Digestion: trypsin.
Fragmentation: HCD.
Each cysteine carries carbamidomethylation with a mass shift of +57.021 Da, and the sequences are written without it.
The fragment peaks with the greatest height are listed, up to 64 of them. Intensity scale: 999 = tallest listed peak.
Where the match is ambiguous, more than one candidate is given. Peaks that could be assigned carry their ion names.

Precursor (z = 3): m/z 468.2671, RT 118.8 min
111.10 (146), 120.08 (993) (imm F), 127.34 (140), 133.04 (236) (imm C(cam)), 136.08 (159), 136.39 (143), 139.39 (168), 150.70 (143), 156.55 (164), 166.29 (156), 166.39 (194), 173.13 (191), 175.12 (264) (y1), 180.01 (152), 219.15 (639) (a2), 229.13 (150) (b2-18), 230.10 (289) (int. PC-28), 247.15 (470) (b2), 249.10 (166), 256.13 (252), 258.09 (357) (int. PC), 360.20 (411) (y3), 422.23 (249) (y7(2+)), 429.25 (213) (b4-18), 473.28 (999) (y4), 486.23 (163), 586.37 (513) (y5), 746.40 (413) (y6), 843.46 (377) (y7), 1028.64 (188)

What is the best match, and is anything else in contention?
VFLSLPCILNAR
Chance of being right: 99%